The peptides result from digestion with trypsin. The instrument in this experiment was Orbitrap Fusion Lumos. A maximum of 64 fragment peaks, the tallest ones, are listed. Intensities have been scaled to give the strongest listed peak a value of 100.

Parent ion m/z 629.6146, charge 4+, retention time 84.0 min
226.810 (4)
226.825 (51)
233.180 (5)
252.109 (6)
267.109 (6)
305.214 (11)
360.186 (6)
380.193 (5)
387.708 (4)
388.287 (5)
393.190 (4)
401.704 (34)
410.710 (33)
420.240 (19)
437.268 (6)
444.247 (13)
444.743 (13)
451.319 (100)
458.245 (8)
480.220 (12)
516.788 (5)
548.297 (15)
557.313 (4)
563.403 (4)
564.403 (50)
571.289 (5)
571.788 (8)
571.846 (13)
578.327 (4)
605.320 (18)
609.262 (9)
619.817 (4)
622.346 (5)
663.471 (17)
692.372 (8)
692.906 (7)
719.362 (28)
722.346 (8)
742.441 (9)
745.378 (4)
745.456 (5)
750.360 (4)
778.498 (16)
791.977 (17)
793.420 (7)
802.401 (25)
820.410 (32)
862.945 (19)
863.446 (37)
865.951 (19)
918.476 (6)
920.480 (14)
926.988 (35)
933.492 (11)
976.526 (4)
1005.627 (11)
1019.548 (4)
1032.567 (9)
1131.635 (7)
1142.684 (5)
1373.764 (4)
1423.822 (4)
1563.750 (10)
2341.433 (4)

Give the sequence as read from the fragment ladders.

The precursor m/z of 629.6146 at charge 4+ translates to a neutral mass of 2514.429 Da.

y ladder as read from the C-terminus, with water plus a proton (19.018) as the base:
y1 451.319: +432.301 = K(+304.21)
y2 564.403: +113.084 = L/I
y3 663.471: +99.068 = V
y4 778.498: +115.027 = D
y6 1005.627: +227.129 = a gap consistent with A + R, or L/I + N, or Q + V
y7 1142.684: +137.057 = H
Subtracting the last y ion from MH+: 1372.75 = a gap, left open

b ions in order from the N-terminus, measured from a proton (1.007):
b1 420.240: +419.233 = D with the terminal +304.21
b2 548.297: +128.057 = Q
b3 605.320: +57.023 = G
b4 719.362: +114.042 = N
b5 820.410: +101.048 = T
b6 933.492: +113.082 = L/I
b7 1032.567: +99.075 = V
b8 1131.635: +99.068 = V
b10 1373.764: +242.129 = a gap consistent with E + L/I

Combined: (tmtpro)-DQGNTLVV<gap 242.129>H<gap 227.129>DVLK(tmtpro). These steps give only the mass of each gap. Any L could be I.

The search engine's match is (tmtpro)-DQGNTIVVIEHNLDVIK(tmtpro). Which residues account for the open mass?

242.129 Da is IE, whose residues add up to 242.127.
227.129 Da is NL, whose residues add up to 227.127.
Calculated mass 2514.430 Da; observed 2514.429 Da.

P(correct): 99%
Ion assignments:
252.11: internal HN
267.11: internal EH
305.21: tag ion
380.19: internal IEH
420.24: b(1)
451.32: y(1)
480.22: internal HNLD
548.30: b(2)
564.40: y(2)
571.85: y(7) 2+
605.32: b(3)
663.47: y(3)
692.91: y(9) 2+
719.36: b(4)
742.44: y(10) 2+
778.50: y(4)
791.98: y(11) 2+
802.40: b(5)-H2O
820.41: b(5)
918.48: b(14)-NH3 2+
926.99: b(14) 2+
933.49: b(6)
976.53: b(15) 2+
1005.63: y(6)
1032.57: b(7)
1131.64: b(8)
1142.68: y(7)
1373.76: b(10)